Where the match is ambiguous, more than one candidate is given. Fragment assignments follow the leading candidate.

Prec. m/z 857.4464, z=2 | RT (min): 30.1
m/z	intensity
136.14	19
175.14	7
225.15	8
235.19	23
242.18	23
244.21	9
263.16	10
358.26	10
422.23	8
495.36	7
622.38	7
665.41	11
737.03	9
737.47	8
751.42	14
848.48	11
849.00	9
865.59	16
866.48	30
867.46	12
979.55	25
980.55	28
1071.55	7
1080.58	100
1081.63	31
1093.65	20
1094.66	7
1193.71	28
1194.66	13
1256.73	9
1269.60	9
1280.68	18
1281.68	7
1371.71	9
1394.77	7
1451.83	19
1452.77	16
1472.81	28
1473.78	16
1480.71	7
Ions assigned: 244.21 y2 +PK | 358.26 y3 +N | 495.36 y4 +H | 665.41 y6 +GL | 865.59 y8 +SL | 980.55 y9 +D | 1093.65 y10 +L | 1256.73 y11 +Y | 1371.71 y12 +D | 1472.81 y13 +T | 737.03 y13 2+ | 242.18 b2 +LQ | 225.15 b2-NH3 | 136.14 imm. Y | 1094.66 y10 isotope | 1473.78 y13 isotope
ID: LQTDYLDSLGLHNPK 99%
Mods: none; Molecular formula: C76H120N20O25; Matched intensity: 35%; Bonds covered: 10 of 14; Organism: Nitrosopumilus maritimus; Order not fixed by the main ion series: L1-Q2, S8-L9, G10-L11, P14-K15

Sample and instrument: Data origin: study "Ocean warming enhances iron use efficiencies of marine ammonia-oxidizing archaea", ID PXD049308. The sample derives from Nitrosopumilus maritimus SCM1. Sample conditions: strain: SCM1; material: whole cells; medium: trace metal clean medium with 1 mM ammonia. The proteins had been digested by trypsin. The mass spectrometer used for acquisition was Orbitrap Fusion. Fragment m/z values are accurate only to about 0.5.